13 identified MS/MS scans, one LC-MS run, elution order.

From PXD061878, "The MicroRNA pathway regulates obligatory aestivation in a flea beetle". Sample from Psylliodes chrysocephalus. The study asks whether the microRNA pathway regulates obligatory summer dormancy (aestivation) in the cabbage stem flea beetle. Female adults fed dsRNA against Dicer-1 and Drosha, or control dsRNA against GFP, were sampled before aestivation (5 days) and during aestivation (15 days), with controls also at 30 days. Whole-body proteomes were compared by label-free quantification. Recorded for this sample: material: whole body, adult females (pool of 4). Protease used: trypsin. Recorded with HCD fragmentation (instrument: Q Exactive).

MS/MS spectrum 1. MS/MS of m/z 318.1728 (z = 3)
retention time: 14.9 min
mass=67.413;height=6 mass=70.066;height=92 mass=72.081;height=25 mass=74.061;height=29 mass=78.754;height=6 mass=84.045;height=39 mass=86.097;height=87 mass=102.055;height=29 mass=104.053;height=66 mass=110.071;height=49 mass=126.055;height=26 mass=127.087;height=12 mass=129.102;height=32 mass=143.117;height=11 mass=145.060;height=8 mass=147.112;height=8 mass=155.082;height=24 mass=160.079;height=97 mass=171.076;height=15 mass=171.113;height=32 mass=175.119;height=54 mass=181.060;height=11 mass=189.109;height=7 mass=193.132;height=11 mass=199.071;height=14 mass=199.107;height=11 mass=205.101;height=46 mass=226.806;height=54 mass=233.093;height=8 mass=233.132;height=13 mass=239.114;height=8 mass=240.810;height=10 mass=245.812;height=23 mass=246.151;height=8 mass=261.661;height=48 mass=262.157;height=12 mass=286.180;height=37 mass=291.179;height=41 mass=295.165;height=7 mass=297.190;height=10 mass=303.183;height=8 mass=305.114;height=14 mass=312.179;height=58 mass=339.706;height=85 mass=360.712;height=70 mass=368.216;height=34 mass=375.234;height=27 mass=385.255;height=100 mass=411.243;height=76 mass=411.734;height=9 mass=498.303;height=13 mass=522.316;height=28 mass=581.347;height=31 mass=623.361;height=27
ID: MTPTHPIR - 0.98
Formula: C41H69N13O11S; Matched intensity: 49%; Bonds covered: 5 of 7
Peak labels:
mz,ion
385.255,y3
70.066,imm P
86.097,imm L/I
360.712,y6++
104.053,imm M
312.179,y5++
175.119,y1
110.071,imm H
261.661,y4++
205.101,a2
171.113,int. TP-CO
74.061,imm T
522.316,y4
623.361,y5
193.132,y3++
199.107,int. TP
240.810,y6+++
239.114,int. TH
233.093,b2
303.183,y5-H2O++

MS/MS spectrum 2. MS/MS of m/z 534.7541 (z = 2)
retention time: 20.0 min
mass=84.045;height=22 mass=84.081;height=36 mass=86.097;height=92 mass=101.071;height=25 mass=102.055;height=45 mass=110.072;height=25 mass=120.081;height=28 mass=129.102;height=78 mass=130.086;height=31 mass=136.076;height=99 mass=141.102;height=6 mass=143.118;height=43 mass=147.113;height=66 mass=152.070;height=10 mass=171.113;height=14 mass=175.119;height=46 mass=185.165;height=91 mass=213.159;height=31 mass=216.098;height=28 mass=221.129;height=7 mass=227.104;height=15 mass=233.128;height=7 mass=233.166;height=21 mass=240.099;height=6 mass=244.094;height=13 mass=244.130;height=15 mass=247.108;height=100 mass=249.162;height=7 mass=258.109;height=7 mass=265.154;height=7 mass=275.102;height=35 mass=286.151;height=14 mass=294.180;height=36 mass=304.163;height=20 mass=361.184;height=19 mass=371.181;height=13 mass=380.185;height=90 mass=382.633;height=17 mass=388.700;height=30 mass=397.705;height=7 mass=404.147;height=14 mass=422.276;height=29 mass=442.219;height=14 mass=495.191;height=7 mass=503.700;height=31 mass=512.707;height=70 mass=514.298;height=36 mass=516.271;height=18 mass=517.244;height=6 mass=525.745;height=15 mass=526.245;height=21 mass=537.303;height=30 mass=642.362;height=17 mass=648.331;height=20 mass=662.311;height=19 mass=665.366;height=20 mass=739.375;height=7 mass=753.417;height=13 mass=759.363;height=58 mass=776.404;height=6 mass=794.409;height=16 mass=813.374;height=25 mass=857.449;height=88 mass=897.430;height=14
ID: [-17.0265]-QYEQDKFK - 0.99
Formula: C49H69N11O16; Matched intensity: 42%; Bonds covered: 6 of 7
Peak labels:
mz,ion
247.108,a2
136.076,imm Y
129.102,y1-H2O
147.113,y1
102.055,imm E
294.180,y2
84.081,imm K-NH3
275.102,b2
130.086,y1-NH3
537.303,y4
388.700,y6-H2O++
422.276,y3
120.081,imm F
101.071,imm Q
84.045,a1
526.245,p-NH3++
648.331,y5-NH3
665.366,y5
794.409,y6
525.745,p-H2O++
404.147,b3
397.705,y6++

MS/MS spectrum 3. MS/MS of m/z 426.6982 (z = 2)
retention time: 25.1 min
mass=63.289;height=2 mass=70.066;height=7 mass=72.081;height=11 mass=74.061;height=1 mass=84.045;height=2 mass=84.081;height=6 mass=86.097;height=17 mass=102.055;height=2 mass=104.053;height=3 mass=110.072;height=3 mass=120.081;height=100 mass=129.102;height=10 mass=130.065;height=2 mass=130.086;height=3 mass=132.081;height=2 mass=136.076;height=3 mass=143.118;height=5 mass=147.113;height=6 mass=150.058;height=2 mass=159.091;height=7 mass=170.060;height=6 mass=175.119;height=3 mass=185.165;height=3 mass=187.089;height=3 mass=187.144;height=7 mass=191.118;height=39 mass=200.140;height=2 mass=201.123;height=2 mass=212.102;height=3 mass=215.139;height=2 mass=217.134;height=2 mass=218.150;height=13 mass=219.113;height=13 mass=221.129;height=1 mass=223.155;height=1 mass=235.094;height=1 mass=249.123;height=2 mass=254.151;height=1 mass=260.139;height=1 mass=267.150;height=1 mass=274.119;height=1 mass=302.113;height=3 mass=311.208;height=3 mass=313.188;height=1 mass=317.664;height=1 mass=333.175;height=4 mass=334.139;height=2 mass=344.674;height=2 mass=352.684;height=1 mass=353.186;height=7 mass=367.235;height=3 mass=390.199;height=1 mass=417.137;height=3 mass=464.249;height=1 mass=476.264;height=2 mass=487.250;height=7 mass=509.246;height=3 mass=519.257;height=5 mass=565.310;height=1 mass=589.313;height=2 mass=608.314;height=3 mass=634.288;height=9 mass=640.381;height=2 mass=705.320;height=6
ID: FADWDAK - 0.99
Formula: C40H53N9O12; Matched intensity: 63%; Bonds covered: 6 of 6
Peak labels:
mz,ion
120.081,imm F
191.118,a2
219.113,b2
218.150,y2
129.102,y1-H2O
634.288,y5
159.091,imm W
705.320,y6
84.081,imm K-NH3
147.113,y1
519.257,y4
333.175,y3
130.086,y1-NH3
302.113,int. DW
417.137,int. DWD
334.139,b3
200.140,y2-H2O
201.123,y2-NH3
274.119,int. DW-CO

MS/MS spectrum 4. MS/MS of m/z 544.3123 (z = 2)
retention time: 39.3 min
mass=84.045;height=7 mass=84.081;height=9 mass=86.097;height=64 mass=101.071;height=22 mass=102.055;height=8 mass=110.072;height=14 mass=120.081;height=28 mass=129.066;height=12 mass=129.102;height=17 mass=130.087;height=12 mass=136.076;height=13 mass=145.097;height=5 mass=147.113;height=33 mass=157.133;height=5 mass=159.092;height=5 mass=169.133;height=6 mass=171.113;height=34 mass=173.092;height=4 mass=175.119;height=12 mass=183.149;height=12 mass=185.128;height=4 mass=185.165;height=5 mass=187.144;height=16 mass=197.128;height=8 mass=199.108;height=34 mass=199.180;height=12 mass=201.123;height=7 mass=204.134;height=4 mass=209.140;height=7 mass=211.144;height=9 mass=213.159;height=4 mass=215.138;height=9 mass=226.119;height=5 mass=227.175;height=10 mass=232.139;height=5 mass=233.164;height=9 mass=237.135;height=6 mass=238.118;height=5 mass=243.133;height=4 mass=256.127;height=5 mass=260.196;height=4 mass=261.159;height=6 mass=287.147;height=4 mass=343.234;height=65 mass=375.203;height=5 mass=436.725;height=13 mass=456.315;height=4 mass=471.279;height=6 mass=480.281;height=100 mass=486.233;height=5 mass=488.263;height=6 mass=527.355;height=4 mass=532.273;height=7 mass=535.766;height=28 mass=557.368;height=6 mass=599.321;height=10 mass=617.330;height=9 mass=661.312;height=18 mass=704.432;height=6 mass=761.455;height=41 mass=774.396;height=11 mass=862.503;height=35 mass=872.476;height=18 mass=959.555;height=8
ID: GAPTGFTIPVK - 0.99
Formula: C51H82N12O14; Matched intensity: 68%; Bonds covered: 8 of 10
Peak labels:
mz,ion
480.281,y9++
343.234,y3
86.097,imm L/I
761.455,y7
862.503,y8
171.113,int. PT-CO
199.108,int. PT
147.113,y1
120.081,imm F
101.071,a2
129.102,y1-H2O
187.144,int. TI-CO
129.066,b2
130.087,y1-NH3
183.149,int. IP-CO
617.330,int. PTGFTI
215.138,int. TI
211.144,int. IP
84.081,imm K-NH3
959.555,y9
197.128,int. PV
169.133,int. PV-CO
704.432,y6
557.368,y5
471.279,y9-H2O++
256.127,int. PTG
226.119,b3
238.118,int. PTG-H2O
456.315,y4

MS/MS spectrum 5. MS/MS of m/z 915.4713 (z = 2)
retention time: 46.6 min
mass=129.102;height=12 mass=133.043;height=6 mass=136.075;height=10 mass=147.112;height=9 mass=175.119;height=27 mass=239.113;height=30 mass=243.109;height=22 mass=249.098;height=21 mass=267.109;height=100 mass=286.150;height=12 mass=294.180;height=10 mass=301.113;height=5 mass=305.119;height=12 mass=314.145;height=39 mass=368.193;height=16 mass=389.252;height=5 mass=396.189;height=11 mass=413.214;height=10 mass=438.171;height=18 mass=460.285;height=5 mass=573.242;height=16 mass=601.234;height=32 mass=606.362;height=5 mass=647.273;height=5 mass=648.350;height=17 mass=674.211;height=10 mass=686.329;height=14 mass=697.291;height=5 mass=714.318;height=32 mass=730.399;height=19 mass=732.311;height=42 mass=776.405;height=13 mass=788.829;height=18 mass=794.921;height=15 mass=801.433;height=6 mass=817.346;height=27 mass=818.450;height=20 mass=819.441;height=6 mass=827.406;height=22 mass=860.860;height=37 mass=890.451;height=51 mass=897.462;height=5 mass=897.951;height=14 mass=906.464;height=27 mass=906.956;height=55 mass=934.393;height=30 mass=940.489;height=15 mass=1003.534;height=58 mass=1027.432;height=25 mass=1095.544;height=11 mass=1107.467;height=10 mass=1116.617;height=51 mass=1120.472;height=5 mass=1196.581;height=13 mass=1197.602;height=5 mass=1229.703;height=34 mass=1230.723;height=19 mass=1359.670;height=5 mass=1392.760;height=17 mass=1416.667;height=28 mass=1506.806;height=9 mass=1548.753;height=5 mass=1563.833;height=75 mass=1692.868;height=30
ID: HEGNYLLLNQGMATLR - 0.99
Formula: C79H128N24O24S; Matched intensity: 59%; Bonds covered: 13 of 15
Peak labels:
mz,ion
267.109,b2
1563.833,y14
1003.534,y9
906.956,p-NH3++
1116.617,y10
890.451,y8
1229.703,y11
601.234,b5
714.318,b6
239.113,a2
1692.868,y15
175.119,y1
906.464,p-H2O++
827.406,b7
249.098,b2-H2O
438.171,b4
648.350,y6
1392.760,y12
573.242,a5
940.489,b8
686.329,a6
776.405,y7
136.075,imm Y
1506.806,y13
697.291,b6-NH3
301.113,int. EGN
389.252,y3
460.285,y4
Probable co-eluting peptide: GANAVGYTNYPDNVVFK (2+, m/z 914.95): y1 147.112, b3 243.109, y2 294.180, b4 314.145, b5 413.214, y5 606.362, y9 1095.544

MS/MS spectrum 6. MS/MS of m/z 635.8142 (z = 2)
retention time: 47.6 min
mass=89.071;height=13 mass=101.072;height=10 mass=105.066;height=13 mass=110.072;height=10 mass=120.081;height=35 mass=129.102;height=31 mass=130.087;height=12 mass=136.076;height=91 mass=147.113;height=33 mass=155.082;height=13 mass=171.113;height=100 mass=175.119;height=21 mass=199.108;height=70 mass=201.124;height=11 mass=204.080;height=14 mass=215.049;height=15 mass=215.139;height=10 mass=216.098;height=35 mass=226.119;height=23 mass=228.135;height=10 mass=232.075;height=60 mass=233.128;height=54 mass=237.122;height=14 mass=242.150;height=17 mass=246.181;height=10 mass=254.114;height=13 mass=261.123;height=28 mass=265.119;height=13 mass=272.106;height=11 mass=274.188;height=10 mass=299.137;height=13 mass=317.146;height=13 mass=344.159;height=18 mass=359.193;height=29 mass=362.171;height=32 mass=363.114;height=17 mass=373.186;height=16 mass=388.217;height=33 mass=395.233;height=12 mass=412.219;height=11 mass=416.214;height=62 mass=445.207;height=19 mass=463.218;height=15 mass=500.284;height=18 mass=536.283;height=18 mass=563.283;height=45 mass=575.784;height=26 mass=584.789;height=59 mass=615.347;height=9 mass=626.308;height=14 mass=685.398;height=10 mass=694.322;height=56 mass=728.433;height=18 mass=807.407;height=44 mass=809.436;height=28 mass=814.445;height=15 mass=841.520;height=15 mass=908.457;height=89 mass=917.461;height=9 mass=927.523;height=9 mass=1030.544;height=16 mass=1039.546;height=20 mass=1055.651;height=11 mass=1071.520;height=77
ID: TPYTIMFGPDK selected as M+1 - 0.90
Formula: C59H88N12O17S; Matched intensity: 64%; Bonds covered: 9 of 10
Peak labels:
mz,ion
171.113,a2
136.076,imm Y
908.457,y8
1071.520,y9
199.108,b2
416.214,y4
584.789,y10++
694.322,y6
233.128,int. PY-CO
563.283,y5
807.407,y7
120.081,imm F
147.113,y1
362.171,b3
129.102,y1-H2O
359.193,y3
261.123,int. PY
575.784,y10-H2O++
445.207,b4-H2O
344.159,b3-H2O
463.218,b4
237.122,int. YT-CO
626.308,p-H2O++
155.082,int. GP
265.119,int. YT
130.087,y1-NH3
215.139,int. TI

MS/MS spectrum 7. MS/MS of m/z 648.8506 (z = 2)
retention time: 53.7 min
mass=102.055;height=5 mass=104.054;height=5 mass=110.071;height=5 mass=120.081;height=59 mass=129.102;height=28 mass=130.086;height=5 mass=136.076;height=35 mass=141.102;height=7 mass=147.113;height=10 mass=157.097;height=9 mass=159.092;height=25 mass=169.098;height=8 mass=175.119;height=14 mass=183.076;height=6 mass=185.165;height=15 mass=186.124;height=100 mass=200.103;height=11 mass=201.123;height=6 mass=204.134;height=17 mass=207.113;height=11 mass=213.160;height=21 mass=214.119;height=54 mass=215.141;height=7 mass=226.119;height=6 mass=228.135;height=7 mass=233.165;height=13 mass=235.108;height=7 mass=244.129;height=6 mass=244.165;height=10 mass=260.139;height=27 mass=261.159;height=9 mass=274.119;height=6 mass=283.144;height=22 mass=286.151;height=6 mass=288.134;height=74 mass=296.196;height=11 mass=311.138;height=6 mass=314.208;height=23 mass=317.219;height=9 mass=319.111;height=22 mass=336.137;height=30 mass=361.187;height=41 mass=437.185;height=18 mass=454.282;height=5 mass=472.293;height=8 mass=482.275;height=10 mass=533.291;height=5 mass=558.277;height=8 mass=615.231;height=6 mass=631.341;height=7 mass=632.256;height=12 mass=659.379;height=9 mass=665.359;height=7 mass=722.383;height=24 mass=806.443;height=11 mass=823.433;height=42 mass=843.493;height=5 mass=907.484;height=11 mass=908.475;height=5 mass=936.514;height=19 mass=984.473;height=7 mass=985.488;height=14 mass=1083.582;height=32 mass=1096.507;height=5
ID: NVFLTGGSGFLGK - 0.99
Formula: C60H93N15O17; Matched intensity: 42%; Bonds covered: 8 of 12
Peak labels:
mz,ion
186.124,a2
120.081,imm F
214.119,b2
823.433,y9
361.187,b3
1083.582,y11
129.102,y1-H2O
722.383,y8
936.514,y10
204.134,y2
147.113,y1
317.219,y3
665.359,y7
533.291,y11-H2O++
130.086,y1-NH3

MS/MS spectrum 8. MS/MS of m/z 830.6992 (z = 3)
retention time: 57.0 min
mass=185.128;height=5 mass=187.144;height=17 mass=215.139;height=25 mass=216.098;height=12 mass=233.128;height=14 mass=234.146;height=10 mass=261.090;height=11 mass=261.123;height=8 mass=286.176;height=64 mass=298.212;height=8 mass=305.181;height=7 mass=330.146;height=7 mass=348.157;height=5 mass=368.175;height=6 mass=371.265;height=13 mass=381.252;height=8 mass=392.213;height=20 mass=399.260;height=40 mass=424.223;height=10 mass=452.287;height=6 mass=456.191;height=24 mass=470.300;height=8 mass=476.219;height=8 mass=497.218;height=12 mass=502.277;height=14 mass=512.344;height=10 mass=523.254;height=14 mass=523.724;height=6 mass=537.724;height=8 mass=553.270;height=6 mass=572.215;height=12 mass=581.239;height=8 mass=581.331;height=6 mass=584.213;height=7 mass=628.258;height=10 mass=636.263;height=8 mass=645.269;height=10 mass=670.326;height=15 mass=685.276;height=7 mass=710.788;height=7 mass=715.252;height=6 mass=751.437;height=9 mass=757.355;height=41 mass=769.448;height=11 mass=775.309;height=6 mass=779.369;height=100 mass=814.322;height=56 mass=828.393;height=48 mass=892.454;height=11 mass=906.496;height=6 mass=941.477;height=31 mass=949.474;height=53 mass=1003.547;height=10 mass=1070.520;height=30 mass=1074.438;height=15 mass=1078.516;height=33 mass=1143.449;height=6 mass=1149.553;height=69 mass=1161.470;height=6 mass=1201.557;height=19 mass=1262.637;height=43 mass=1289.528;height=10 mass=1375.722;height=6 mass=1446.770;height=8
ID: VMHEMGEPYSQMELASFMSASK - 0.99
Formula: C106H164N26O35S4; Matched intensity: 39%; Bonds covered: 18 of 21
Peak labels:
mz,ion
814.322,b7
828.393,y8
757.355,y7
941.477,y9
1070.520,y10
456.191,b8++
392.213,y4
1201.557,y11
670.326,y6
1074.438,b9
523.254,y5
497.218,b4
1289.528,b11
645.269,b11++
628.258,b5
234.146,y2
581.239,b10++
537.724,b9++
636.263,b11-H2O++
710.788,b12++
305.181,y3
685.276,b6
330.146,int. PYS-H2O
368.175,b3
775.309,b13++
1161.470,b10
348.157,int. PYS
Probable co-eluting peptide: TIAIIAEGIPENYTR (2+, m/z 830.95): b2 215.139, b3 286.176, b4 399.260, b5 512.344, y4 553.270, b8 769.448, y6 779.369, y7 892.454, y8 949.474, y9 1078.516, y10 1149.553, y11 1262.637, y12 1375.722

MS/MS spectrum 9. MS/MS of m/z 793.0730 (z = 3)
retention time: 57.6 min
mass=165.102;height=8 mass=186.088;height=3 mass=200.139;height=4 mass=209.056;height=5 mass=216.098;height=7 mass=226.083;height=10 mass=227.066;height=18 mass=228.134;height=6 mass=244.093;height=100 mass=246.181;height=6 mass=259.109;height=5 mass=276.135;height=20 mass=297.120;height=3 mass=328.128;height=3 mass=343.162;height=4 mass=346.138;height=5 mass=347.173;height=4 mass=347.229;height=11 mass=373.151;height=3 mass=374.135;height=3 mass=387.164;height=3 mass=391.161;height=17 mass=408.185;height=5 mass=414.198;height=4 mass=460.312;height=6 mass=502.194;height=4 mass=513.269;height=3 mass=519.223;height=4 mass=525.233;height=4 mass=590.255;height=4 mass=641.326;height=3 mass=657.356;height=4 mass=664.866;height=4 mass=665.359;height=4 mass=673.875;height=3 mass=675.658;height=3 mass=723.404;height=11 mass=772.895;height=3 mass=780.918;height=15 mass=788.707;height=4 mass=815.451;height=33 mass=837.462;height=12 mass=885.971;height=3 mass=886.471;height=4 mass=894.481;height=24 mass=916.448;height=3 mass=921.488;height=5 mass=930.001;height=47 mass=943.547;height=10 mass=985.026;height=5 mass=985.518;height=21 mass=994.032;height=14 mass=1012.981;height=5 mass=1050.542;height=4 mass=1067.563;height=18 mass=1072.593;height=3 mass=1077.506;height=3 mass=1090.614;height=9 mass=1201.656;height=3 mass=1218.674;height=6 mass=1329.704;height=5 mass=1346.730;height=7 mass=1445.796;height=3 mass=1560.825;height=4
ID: DQFQANLDVQQFKPEEITVK - 0.99
Formula: C106H165N27O35; Matched intensity: 86%; Bonds covered: 15 of 19
Peak labels:
mz,ion
244.093,b2
930.001,y16++
815.451,y7
894.481,y15++
985.518,y17-NH3++
276.135,int. QF
1067.563,y18++
227.066,b2-NH3
391.161,b3
780.918,y13++
994.032,y17++
837.462,y14++
723.404,y12++
347.229,y3
226.083,b2-H2O
943.547,y8
1090.614,y9
1346.730,y11
216.098,a2
246.181,y2
1218.674,y10
228.134,int. NL
460.312,y4
921.488,y16-NH3++
985.026,y17-H2O++
1329.704,y11-NH3
1560.825,y13
200.139,int. NL-CO
347.173,int. FQA
343.162,int. NLD
590.255,b5
886.471,y15-NH3++ iso1
664.866,y11-H2O++
519.223,b4
665.359,y11-NH3++
414.198,int. ANLD
502.194,b4-NH3
673.875,y11++
1201.656,y10-NH3
374.135,b3-NH3
1445.796,y12
885.971,y15-NH3++
373.151,b3-H2O
186.088,int. AN

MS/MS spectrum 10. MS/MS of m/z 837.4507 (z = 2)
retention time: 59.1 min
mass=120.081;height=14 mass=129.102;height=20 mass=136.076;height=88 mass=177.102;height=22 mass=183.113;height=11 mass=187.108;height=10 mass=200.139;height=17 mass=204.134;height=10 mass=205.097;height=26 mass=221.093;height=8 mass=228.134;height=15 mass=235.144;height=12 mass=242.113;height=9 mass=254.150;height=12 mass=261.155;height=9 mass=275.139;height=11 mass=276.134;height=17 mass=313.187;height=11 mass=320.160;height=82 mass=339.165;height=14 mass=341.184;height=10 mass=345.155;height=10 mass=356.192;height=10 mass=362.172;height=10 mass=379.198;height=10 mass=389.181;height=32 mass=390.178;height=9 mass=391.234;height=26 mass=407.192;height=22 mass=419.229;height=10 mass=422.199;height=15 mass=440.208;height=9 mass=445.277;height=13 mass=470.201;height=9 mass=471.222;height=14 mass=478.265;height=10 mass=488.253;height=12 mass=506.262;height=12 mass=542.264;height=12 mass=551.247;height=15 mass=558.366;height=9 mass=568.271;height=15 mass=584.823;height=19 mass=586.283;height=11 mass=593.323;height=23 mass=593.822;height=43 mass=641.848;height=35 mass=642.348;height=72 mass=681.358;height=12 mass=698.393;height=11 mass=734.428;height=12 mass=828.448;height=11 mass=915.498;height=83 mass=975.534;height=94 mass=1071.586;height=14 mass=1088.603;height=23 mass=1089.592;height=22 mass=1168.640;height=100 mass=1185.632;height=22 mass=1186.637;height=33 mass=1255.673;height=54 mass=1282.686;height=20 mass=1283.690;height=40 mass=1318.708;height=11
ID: VGYVSPGVPMEIALNK - 0.99
Formula: C76H124N18O22S; Matched intensity: 43%; Bonds covered: 8 of 15
Peak labels:
mz,ion
1168.640,y11
136.076,imm Y
915.498,y8
320.160,b3
1255.673,y12
391.234,a4
407.192,int. GYVS
129.102,a2
584.823,y11++
1071.586,y10
445.277,y4
254.150,int. PGV
488.253,b5-H2O
542.264,int. PMEIA
506.262,b5
828.448,p-H2O++
419.229,b4
478.265,a5
341.184,int. VSPG
261.155,y2
242.113,int. SPG
558.366,y5

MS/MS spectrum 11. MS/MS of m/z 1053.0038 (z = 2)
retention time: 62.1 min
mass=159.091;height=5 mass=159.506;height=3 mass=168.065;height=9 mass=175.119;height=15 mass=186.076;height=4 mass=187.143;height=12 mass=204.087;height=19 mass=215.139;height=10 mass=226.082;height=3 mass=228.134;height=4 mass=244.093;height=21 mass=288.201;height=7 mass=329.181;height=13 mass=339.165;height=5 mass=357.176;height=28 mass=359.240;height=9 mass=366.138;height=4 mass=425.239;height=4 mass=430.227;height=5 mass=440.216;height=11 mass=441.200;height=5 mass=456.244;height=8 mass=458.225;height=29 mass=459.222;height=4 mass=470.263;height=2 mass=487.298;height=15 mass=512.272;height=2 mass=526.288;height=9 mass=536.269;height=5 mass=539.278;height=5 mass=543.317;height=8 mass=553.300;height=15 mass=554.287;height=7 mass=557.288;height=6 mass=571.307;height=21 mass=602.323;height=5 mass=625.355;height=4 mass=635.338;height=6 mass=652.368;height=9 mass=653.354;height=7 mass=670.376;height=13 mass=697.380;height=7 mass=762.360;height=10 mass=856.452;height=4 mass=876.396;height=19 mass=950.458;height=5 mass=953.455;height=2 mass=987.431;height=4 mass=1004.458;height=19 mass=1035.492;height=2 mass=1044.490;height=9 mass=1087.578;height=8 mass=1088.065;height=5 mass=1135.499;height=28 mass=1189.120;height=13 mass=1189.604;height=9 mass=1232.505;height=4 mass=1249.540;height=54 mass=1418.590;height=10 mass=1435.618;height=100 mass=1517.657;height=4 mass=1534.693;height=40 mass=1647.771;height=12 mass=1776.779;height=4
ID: TLNELVWNMQNC[+57.0215]DQALR - 0.99
Formula: C88H141N27O29S2; Matched intensity: 81%; Bonds covered: 15 of 16
Peak labels:
mz,ion
1435.618,y11
1249.540,y10
1534.693,y12
458.225,b4
357.176,int. LNE
1135.499,y9
244.093,int. NE
571.307,b5
876.396,y7
1004.458,y8
487.298,y4
175.119,y1
553.300,b5-H2O
329.181,b3
670.376,b6
187.143,a2
1647.771,y13
440.216,b4-H2O
1418.590,y11-NH3
762.360,y6
215.139,b2
652.368,b6-H2O
1044.490,p-NH3++
359.240,y3
543.317,a5
456.244,int. NELV
653.354,b6-NH3
288.201,y2
554.287,b5-NH3
441.200,b4-NH3
339.165,int. LNE-H2O
602.323,y5
430.227,a4
159.091,imm W
987.431,y8-NH3
1517.657,y12-NH3
856.452,b7
1232.505,y10-NH3
228.134,int. LN
226.082,int. NE-H2O
470.263,int. LNEL

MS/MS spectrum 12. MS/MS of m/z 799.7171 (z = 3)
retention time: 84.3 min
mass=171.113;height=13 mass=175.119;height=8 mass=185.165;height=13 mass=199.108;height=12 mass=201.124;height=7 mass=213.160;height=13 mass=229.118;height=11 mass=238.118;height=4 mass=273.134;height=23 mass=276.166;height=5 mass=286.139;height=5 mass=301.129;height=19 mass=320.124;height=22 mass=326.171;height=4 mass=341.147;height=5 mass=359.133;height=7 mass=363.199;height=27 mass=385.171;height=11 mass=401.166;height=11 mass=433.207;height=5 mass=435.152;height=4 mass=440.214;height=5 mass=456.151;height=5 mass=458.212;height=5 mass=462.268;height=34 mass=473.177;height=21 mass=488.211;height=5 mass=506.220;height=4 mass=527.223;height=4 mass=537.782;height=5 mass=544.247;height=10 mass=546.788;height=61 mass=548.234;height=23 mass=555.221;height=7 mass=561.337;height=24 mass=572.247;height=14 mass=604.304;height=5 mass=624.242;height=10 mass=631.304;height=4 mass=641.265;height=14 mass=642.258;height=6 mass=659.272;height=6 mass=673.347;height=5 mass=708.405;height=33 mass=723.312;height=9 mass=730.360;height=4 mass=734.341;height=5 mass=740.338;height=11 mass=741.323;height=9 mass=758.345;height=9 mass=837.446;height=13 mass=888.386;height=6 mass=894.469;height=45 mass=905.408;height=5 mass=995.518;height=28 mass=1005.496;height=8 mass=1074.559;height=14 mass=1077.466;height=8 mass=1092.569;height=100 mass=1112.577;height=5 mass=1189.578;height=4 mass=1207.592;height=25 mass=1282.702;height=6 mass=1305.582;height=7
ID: NWGDVSVFGDLDPTGEFVVSTR - 0.99
Formula: C107H157N27O36; Matched intensity: 83%; Bonds covered: 18 of 21
Peak labels:
mz,ion
1092.569,y10
546.788,y10++
894.469,y8
462.268,y4
708.405,y6
995.518,y9
363.199,y3
1207.592,y11
561.337,y5
273.134,a2
320.124,int. FGD
473.177,b4
301.129,b2
1074.559,y10-H2O
572.247,b5
641.265,b6-H2O
171.113,int. PT-CO
837.446,y7
199.108,int. PT
229.118,int. DL
401.166,int. GDLD
385.171,int. PTGE
740.338,b7-H2O
741.323,b7-NH3
758.345,b7
175.119,y1
1077.466,b10
555.221,b5-NH3
359.133,int. WGD
201.124,int. DL-CO
1305.582,b12
659.272,b6
888.386,b8-NH3
642.258,b6-NH3
537.782,y10-H2O++
456.151,b4-NH3
604.304,y11++
276.166,y2
433.207,int. FGDL
286.139,int. GDL
905.408,b8
326.171,int. LDP
1189.578,y11-H2O

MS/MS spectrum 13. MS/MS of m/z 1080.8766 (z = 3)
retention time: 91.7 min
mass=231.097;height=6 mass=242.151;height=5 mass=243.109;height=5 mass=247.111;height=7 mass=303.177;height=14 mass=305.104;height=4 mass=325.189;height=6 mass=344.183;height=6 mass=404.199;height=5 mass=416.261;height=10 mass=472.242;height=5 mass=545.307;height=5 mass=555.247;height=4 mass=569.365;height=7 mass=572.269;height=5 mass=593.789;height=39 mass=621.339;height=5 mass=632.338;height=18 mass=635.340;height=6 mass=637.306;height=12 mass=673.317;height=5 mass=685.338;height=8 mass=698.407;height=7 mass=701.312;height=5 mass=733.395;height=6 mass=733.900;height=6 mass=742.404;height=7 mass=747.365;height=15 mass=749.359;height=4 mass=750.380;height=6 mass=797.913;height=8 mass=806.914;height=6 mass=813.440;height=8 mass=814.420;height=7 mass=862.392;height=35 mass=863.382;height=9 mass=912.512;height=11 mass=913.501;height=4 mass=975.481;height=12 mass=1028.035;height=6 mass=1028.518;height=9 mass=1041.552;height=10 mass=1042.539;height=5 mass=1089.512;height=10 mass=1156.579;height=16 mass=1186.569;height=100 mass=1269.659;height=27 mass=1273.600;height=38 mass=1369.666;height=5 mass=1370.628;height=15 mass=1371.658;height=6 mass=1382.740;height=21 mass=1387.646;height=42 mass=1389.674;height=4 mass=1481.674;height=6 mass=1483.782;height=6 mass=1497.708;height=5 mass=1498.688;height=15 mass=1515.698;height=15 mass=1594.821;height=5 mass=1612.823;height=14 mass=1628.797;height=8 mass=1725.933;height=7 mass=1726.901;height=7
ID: VKDLLEDVEDIITELQNSPNIDDSEIQR - 0.99
Formula: C137H226N36O54; Matched intensity: 84%; Bonds covered: 22 of 27
Peak labels:
mz,ion
1186.569,y10
1387.646,y12
593.789,y10++
1273.600,y11
862.392,y7
1269.659,b11
1382.740,b12
632.338,y5
1156.579,b10
1370.628,y12-NH3
747.365,y6
1515.698,y13
1498.688,y13-NH3
303.177,y2
1612.823,b14
975.481,y8
637.306,y11++
912.512,b8
1041.552,b9
1089.512,y9
416.261,y3
797.913,b14-H2O++
1628.797,y14
813.440,b7
1725.933,b15
698.407,b6
742.404,b13++
569.365,b5
231.097,int. TE
806.914,b14++
1028.035,b18++
733.900,b13-H2O++ iso1
344.183,int. ITE
1483.782,b13
635.340,b11++
325.189,b3-H2O
733.395,b13-H2O++
242.151,int. LQ
243.109,int. QN
1497.708,y13-H2O
472.242,int. TELQ
1594.821,b14-H2O
545.307,y4
749.359,y13-H2O++